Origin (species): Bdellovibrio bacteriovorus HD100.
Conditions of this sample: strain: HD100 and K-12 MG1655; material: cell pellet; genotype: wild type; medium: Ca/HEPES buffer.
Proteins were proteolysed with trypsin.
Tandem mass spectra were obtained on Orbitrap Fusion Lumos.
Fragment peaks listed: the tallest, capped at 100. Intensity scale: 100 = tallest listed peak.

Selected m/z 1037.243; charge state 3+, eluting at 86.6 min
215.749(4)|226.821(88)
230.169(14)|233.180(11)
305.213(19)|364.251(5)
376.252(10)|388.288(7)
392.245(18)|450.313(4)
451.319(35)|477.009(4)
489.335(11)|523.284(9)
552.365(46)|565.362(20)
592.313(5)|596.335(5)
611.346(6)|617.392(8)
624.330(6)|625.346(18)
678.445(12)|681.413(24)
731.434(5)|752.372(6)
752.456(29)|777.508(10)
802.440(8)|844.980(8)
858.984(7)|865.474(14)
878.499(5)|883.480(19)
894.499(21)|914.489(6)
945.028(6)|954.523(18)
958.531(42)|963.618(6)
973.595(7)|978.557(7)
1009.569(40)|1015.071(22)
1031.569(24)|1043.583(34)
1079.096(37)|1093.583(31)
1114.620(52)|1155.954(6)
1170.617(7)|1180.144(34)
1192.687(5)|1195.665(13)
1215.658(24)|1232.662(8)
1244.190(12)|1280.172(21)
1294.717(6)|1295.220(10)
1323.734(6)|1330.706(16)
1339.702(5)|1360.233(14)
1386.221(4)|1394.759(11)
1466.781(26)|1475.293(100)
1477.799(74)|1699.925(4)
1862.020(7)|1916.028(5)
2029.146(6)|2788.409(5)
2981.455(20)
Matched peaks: 451.319 -> y1 +K(tmtpro); 565.362 -> y2 +N; 678.445 -> y3 +I; 777.508 -> y4 +V; 963.618 -> y6 +SV; 1192.687 -> y8 +ND; 376.252 -> b1 +(tmtpro)-A; 489.335 -> b2 +L; 617.392 -> b3 +Q; 731.434 -> b4 +N; 878.499 -> b5 +F; 1170.617 -> b7 +YE; 1031.569 -> precursor-NH3³⁺; 305.213 -> intact tag
Candidate: (tmtpro)-ALQNFYEEWK(tmtpro)NDSVVINK(tmtpro) (probable, 90%)
Modified residues: a TMTpro tag on the N-terminus, a TMTpro tag on K10 and a TMTpro tag on K18 | Formula: C124[13C]21H224N28[15N]6O40 | Share of listed intensity explained: 14% | Bonds covered: 12 of 17 | Taxon: Bdellovibrio bacteriovorus | Order not fixed by the main ion series: Y6-E7, E8-K10, N11-D12, S13-V14